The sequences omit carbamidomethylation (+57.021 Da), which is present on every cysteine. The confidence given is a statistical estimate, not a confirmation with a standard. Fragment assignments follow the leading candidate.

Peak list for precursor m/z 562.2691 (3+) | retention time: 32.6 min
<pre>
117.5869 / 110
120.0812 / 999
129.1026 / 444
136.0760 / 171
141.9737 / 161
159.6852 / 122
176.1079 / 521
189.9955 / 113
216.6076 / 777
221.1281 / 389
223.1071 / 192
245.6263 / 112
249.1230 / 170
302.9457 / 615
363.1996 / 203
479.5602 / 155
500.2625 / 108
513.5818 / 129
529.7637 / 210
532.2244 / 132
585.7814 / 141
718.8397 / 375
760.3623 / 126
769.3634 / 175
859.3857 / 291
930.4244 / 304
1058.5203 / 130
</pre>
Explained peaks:
363.20 y3
859.39 y7
930.42 y8
1058.52 y9
529.76 y9++
718.84 y12++
479.56 y12+++
769.36 y13++
249.12 b2
760.36 y13-H2O++
221.13 a2
120.08 F immonium
136.08 Y immonium
Best hit: FTSYQKATEEHSTR
Chance of being right: 99%
Formula: C72H109N21O26; Theoretical neutral mass: 1683.7853 Da; Precursor error: +0.1 ppm; Organism: Homo sapiens

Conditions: The sample analysed here came from Homo sapiens. The sample: strain: HEK293; material: cells; extract: FLAG immunoprecipitation. Digested with trypsin. The peptide ions were fragmented by HCD; the mass spectrometer was Q Exactive HF.